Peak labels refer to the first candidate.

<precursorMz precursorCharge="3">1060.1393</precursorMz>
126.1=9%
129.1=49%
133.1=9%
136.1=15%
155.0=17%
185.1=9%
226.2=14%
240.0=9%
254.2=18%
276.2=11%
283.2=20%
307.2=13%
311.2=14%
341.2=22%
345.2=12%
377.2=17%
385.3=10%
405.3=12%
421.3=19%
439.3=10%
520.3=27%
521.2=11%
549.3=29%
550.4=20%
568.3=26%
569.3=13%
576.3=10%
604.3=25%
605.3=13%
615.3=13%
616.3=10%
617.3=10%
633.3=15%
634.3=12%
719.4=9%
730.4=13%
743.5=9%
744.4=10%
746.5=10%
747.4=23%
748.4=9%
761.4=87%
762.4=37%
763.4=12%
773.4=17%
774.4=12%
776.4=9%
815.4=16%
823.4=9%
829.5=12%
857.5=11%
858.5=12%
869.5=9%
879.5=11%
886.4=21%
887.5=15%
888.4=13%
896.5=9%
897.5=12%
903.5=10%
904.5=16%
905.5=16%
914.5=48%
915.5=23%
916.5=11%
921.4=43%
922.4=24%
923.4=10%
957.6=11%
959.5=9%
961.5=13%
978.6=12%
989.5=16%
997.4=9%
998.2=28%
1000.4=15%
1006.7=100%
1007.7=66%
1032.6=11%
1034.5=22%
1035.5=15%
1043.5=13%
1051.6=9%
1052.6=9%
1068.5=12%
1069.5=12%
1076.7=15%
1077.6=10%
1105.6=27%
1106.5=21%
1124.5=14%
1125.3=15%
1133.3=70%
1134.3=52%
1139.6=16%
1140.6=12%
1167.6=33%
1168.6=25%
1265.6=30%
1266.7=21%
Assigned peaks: {"307.2": "y2+ +C(cam)K", "421.3": "y3+ +N", "549.3": "y4+ +K", "761.4": "y6+ +PD", "921.4": "y7+ +C(cam)", "1034.5": "y8+ +L", "1105.6": "y9+ +A", "1265.6": "y10+ +C(cam)", "1006.7": "y17++", "1133.3": "y20++ +PGV", "311.2": "b2+ +YF", "439.3": "b3+ +K", "568.3": "b4+ +E", "815.4": "b6+ +SC(cam)", "1068.5": "b9+ +VPG", "1167.6": "b10+ +V", "957.6": "b17++", "129.1": "y1-H2O+", "744.4": "y6-NH3+", "903.5": "y7-H2O+", "283.2": "a2+", "1139.6": "a10+", "914.5": "y15++ or b7+", "569.3": "b4+ M+1", "762.4": "y6+ M+1", "922.4": "y7+ M+1", "1035.5": "y8+ M+1", "1106.5": "y9+ M+1", "1168.6": "b10+ M+1", "1266.7": "y10+ M+1"}
Rank 1: YFKESC(cam)VPGVPSGYDNLC(cam)ALC(cam)PDKNC(cam)K
Posterior probability: 0.99
Calculated monoisotopic mass: 3177.4028 Da
Error: -2.1 ppm
Share of listed intensity explained: 46%
Bonds covered: 15 of 26
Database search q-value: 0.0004
Residues whose order the peaks leave open: Y1-F2, S5-C6, P8-G9, P11-L17, P22-D23, C26-K27

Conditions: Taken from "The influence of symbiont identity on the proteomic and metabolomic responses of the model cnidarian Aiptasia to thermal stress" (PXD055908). The sample under study is from Exaiptasia diaphana. Experimental condition: material: host tissue fraction (symbionts removed). Proteolysis was carried out with trypsin. Acquired on Orbitrap Fusion Lumos with HCD. Expect fragment mass errors of up to 0.5 m/z.